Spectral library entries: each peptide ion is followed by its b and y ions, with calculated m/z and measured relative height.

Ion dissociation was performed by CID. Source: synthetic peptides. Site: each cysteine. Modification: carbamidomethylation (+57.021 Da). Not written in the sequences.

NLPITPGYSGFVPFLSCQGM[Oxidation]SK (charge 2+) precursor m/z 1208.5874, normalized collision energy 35
381.180 1 y3+
438.202 1 y4+
438.271 1 b4+
539.319 6 b5+
566.260 1 y5+
635.302 1 y11++
636.372 1 b6+
693.393 1 b7+
726.291 3 y6+
737.347 1 y13++
813.323 12 y7+
856.456 3 b8+
862.395 1 y15++
890.905 1 y16++
926.407 7 y8+
939.432 34 y17++
943.488 3 b9+
989.956 25 y18++
1000.510 1 b10+
1073.475 2 y9+
1095.024 86 y20++
1147.578 6 b11+
1151.566 6 y21++
1170.528 100 y10+
1246.647 27 b12+
1269.597 14 y11+
1343.699 1 b13+
1416.665 3 y12+
1473.687 13 y13+
1490.768 3 b14+
1560.719 16 y14+
1603.852 6 b15+
1690.884 1 b16+
1723.782 2 y15+
1780.803 2 y16+
1850.915 1 b17+
1877.856 47 y17+
1978.904 9 y18+
1978.973 9 b18+

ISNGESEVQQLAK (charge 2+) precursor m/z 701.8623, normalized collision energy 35
201.123 1 b2+
218.150 6 y2+
315.166 2 b3+
331.234 15 y3+
372.188 4 b4+
459.293 31 y4+
501.230 16 b5+
516.272 3 y9++
587.351 62 y5+
588.262 31 b6+
601.804 53 y11++
645.320 27 y12++
686.420 42 y6+
717.305 4 b7+
815.462 28 y7+
816.373 22 b8+
902.494 100 y8+
944.432 11 b9+
1031.537 20 y9+
1072.491 13 b10+
1088.558 35 y10+
1185.575 14 b11+
1202.601 13 y11+
1256.612 23 b12+
1289.633 3 y12+

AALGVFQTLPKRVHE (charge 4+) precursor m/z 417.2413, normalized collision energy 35
143.063 3 y2++
143.081 3 b2+
148.060 1 y1+
192.598 1 y3++
255.817 1 y6+++
256.166 1 b3+
285.119 1 y2+
293.512 1 y7+++
313.187 1 b4+
327.194 1 y8+++
334.696 1 y5++
369.880 1 y9+++
383.222 1 y6++
384.188 1 y3+
418.903 1 y10+++
428.259 1 b12+++
439.764 1 y7++
451.926 3 y11+++
470.933 23 y12+++
490.288 6 y8++
506.968 1 b14+++
508.628 100 y13+++
532.307 6 y14+++
554.317 2 y9++
559.324 1 b6+
627.851 6 y10++
641.885 1 b12++
668.384 1 y5+
677.385 2 y11++
687.382 1 b7+
691.419 1 b13++
705.896 6 y12++
762.438 1 y13++
765.437 1 y6+
788.430 1 b8+
797.957 1 y14++
878.521 1 y7+
1126.662 1 b11+

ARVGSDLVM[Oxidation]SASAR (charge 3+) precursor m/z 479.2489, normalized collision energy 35
167.098 1 y3++
175.119 6 y1+
192.621 1 b4++
228.146 11 b2+
236.137 1 b5++
246.132 6 y5++
246.156 6 y2+
293.651 1 b6++
319.650 51 y6++
327.214 2 b3+
333.188 25 y3+
350.193 16 b7++
369.184 22 y7++
384.235 2 b4+
399.727 100 b8++
404.225 17 y4+
425.726 7 y8++
471.267 12 b5+
473.245 3 b9++
483.240 1 y9++
491.257 51 y5+
516.761 13 b10++
552.279 29 b11++
555.266 2 y11++
586.294 10 b6+
595.795 5 b12++
604.801 3 y12++
631.314 4 b13++
638.293 89 y6+
699.378 49 b7+
737.361 4 y7+
798.447 33 b8+
850.445 1 y8+
945.482 1 b9+
1103.551 1 b11+

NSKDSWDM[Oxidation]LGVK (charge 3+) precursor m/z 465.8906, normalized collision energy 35
147.113 15 y1+
152.105 1 y3++
202.082 9 b2+
223.106 1 b4++
246.181 8 y2+
282.165 74 y5++
303.203 36 y3+
330.177 7 b3+
339.678 22 y6++
359.661 39 b6++
416.287 26 y4+
417.175 36 b7++
432.718 28 y7++
445.204 12 b4+
476.234 11 y8++
490.693 11 b8++
532.236 10 b5+
533.747 12 y9++
547.235 17 b9++
563.322 45 y5+
575.745 19 b10++
597.795 100 y10++
625.280 62 b11++
641.311 69 y11++
678.349 98 y6+
718.315 15 b6+
833.342 24 b7+
864.428 2 y7+
951.460 1 y8+
980.378 1 b8+
1093.462 2 b9+

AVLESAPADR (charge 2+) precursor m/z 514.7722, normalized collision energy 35
171.113 11 b2+
175.119 6 y1+
265.140 1 y5++
284.197 19 b3+
290.146 1 y2+
308.656 1 y6++
361.183 2 y3+
373.177 1 y7++
413.239 32 b4+
429.719 100 y8++
458.236 98 y4+
479.254 2 y9++
500.271 26 b5+
529.273 39 y5+
571.309 55 b6+
616.305 69 y6+
668.361 1 b7+
739.398 1 b8+
745.348 48 y7+
854.425 2 b9+
858.432 42 y8+

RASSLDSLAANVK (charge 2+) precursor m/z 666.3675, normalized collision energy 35
228.146 4 b2+
246.181 12 y2+
308.195 1 y6++
315.178 7 b3+
315.664 7 b6++
359.180 2 b7++
360.224 15 y3+
402.210 7 b4+
409.224 1 y8++
415.722 16 b8++
431.261 18 y4+
451.241 43 b9++
465.766 1 y9++
486.759 12 b10++
502.298 16 y5+
509.282 1 y10++
515.294 8 b5+
543.781 9 b11++
593.315 48 b12++
615.382 4 y6+
630.321 100 b6+
702.414 65 y7+
717.353 26 b7+
817.441 5 y8+
830.437 52 b8+
901.474 64 b9+
930.525 2 y9+
972.511 66 b10+
1017.557 2 y10+
1086.554 74 b11+
1104.589 3 y11+
1175.627 5 y12+
1185.622 44 b12+

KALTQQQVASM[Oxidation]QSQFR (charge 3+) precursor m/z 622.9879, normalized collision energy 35
175.119 2 y1+
200.139 2 b2+
269.143 1 y4++
271.668 1 b5++
313.223 11 b3+
322.187 52 y2+
333.172 3 y5++
335.698 5 b6++
399.727 20 b7++
406.690 15 y6++
414.271 15 b4+
449.261 43 b8++
450.206 100 y7++
450.246 100 y3+
484.780 39 b9++
485.724 38 y8++
528.296 17 b10++
535.258 17 y9++
537.278 71 y4+
542.330 17 b5+
599.288 14 y10++
601.814 63 b11++
663.317 11 y11++
665.337 91 y5+
665.843 91 b12++
670.388 19 b6+
709.359 42 b13++
727.346 10 y12++
773.388 78 b14++
777.870 15 y13++
798.447 33 b7+
812.372 30 y6+
834.412 4 y14++
846.922 58 b15++
869.931 3 y15++
897.515 47 b8+
899.404 92 y7+
968.552 41 b9+
970.441 74 y8+
1055.584 7 b10+
1069.510 8 y9+
1197.568 1 y10+
1202.620 3 b11+
1330.678 1 b12+
1417.710 1 b13+

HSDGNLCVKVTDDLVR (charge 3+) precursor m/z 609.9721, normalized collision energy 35
175.119 2 y1+
199.077 1 b4++
225.098 8 b2+
256.098 1 b5++
274.187 1 y2+
309.166 1 y5++
312.640 4 b6++
340.125 3 b3+
387.271 27 y3+
392.656 1 b7++
409.224 1 y7++
442.190 1 b8++
473.272 16 y8++
502.298 32 y4+
506.237 1 b9++
511.190 8 b5+
522.806 7 y9++
555.772 25 b10++
602.821 3 y10++
606.296 2 b11++
617.325 8 y5+
624.274 9 b6+
659.363 4 y11++
663.809 26 b12++
716.385 1 y12++
718.373 46 y6+
721.322 22 b13++
744.896 26 y13++
777.865 7 b14++
784.304 14 b7+
802.409 58 y14++
817.441 58 y7+
827.399 6 b15++
845.925 100 y15++
883.373 27 b8+
945.536 20 y8+
1011.468 5 b9+
1044.605 5 y9+
1110.536 1 b10+
1204.635 1 y10+
1211.584 1 b11+

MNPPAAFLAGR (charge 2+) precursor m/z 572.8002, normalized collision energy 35
175.119 1 y1+
232.140 1 y2+
246.091 5 b2+
282.169 1 y5++
303.178 1 y3+
343.143 1 b3+
353.206 1 y7++
401.732 1 y8++
416.262 1 y4+
440.196 1 b4+
450.259 100 y9++
507.280 2 y10++
511.233 1 b5+
563.330 5 y5+
582.270 1 b6+
634.367 1 y6+
705.404 1 y7+
729.339 1 b7+
802.457 4 y8+
842.423 1 b8+
899.510 16 y9+
913.460 1 b9+
970.482 1 b10+
1013.553 1 y10+

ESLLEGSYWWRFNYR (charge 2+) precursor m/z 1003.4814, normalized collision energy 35
330.166 1 b3+
338.182 2 y2+
443.250 1 b4+
452.225 3 y3+
564.280 1 y7++
572.293 1 b5+
599.294 12 y4+
629.314 1 b6+
645.812 3 y8++
689.328 1 y9++
704.338 1 b11++
716.346 1 b7+
717.839 100 y10++
755.395 2 y5+
782.360 4 y11++
838.902 6 y12++
879.409 1 b8+
895.444 5 y13++
916.426 2 b14++
938.960 74 y14++
941.474 3 y6+
1065.489 1 b9+
1127.553 1 y7+
1251.568 1 b10+
1290.617 1 y8+
1377.649 1 y9+
1407.669 7 b11+
1434.670 1 y10+
1554.738 1 b12+
1563.713 1 y11+
1668.781 3 b13+
1789.881 1 y13+
1831.844 5 b14+
1876.913 1 y14+

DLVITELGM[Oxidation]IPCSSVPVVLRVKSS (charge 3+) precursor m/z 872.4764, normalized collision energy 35
321.177 1 y3+
328.187 7 b3+
345.219 1 y6++
394.753 1 y7++
420.245 1 y4+
441.271 5 b4+
444.287 1 y8++
492.814 8 y9++
542.318 4 b5+
542.348 4 y10++
576.346 3 y5+
629.380 3 y12++
671.361 9 b6+
689.430 6 y6+
709.395 3 y13++
757.922 91 y14++
784.445 21 b7+
788.499 5 y7+
814.464 25 y15++
841.467 10 b8+
887.567 12 y8+
887.981 12 y16++
916.492 100 y17++
973.034 49 y18++
984.620 6 y9+
988.502 8 b9+
1037.555 21 y19++
1083.688 5 y10+
1088.079 61 y20++
1098.592 1 b20++
1101.586 18 b10+
1144.621 49 y21++
1170.720 1 y11+
1194.156 5 y22++
1198.639 2 b11+
1212.174 1 b22++
1250.698 1 y23++
1255.690 8 b23++
1257.753 2 y12+
1358.669 1 b12+
1417.783 1 y13+
1445.701 1 b13+
1514.836 1 y14+
1532.734 1 b14+
1627.920 1 y15+
1631.802 2 b15+
1827.923 1 b17+
1926.991 1 b18+

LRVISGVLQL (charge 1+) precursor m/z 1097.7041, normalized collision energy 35
369.261 1 b3+
373.245 1 y3+
472.313 1 y4+
482.345 1 b4+
529.334 1 y5+
569.377 3 b5+
616.366 1 y6+
626.398 2 b6+
725.467 3 b7+
729.451 1 y7+
828.519 1 y8+
838.551 8 b8+
966.609 24 b9+
984.620 100 y9+